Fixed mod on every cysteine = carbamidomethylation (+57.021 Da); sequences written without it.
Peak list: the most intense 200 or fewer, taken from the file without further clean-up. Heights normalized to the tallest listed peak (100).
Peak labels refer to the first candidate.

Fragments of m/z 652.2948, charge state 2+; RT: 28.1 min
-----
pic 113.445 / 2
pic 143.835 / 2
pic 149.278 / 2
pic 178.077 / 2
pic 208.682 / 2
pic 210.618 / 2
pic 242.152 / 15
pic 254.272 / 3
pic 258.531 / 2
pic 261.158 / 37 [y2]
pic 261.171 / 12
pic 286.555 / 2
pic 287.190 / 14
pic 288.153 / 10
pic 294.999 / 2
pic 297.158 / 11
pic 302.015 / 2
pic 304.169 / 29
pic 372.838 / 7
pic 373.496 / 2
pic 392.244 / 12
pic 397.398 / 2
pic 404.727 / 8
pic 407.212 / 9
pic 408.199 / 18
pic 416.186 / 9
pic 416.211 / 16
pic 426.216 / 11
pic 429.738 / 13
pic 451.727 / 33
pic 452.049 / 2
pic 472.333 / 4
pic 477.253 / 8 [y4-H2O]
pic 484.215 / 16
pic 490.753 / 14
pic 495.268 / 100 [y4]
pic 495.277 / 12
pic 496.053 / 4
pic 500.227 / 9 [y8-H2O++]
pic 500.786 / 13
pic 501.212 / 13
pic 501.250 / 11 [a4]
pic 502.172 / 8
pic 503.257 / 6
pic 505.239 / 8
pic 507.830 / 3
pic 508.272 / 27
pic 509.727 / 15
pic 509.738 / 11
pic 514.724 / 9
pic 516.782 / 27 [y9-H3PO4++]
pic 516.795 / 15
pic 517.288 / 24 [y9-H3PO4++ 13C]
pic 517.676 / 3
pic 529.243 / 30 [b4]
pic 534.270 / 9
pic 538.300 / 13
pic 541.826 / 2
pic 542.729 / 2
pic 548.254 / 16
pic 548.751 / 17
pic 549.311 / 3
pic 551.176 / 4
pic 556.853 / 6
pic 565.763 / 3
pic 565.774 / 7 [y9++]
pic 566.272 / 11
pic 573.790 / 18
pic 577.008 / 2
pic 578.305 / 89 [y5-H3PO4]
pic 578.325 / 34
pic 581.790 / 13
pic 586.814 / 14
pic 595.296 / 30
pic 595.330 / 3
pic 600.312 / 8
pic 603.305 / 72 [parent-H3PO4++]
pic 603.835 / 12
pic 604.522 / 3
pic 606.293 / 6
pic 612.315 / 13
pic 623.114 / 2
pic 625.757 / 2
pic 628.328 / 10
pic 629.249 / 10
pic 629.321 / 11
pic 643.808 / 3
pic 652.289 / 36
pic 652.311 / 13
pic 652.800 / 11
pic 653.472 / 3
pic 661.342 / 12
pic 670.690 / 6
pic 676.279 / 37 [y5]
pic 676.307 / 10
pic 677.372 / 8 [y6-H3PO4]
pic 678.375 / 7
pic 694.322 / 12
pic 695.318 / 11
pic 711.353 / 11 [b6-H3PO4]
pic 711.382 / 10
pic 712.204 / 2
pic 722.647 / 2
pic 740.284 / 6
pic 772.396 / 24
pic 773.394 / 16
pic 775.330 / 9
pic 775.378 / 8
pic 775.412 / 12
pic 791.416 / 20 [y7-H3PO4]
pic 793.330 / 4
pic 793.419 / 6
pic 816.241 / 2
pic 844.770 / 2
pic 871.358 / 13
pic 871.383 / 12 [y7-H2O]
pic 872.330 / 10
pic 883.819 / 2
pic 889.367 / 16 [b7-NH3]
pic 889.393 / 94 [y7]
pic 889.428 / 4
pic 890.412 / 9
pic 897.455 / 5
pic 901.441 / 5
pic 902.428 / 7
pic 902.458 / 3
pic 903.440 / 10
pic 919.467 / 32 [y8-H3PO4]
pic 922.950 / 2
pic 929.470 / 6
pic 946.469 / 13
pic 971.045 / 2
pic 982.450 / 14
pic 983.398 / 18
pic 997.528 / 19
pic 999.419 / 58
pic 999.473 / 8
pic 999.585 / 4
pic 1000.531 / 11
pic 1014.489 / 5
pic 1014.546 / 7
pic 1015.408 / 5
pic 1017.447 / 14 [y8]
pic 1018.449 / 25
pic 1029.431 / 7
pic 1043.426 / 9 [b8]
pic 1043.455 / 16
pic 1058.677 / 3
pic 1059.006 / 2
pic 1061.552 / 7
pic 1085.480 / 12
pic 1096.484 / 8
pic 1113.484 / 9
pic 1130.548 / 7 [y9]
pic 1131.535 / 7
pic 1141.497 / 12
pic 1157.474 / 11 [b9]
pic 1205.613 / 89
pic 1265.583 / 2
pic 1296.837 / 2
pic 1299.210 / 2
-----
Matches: {"(ac)-MLQNVT(ph)PHNK": "secure, 99%"}
Calculated mass: 1302.5792 Da | Explained intensity: 33% | Bonds covered: 8 of 9 | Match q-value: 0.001

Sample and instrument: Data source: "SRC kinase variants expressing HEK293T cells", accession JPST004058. Organism: Homo sapiens. Recorded for this sample: strain: HEK293T; material: cell lysate; extract: TiO2 phosphopeptide enrichment; genotype: GFP only (control). The protease used was trypsin.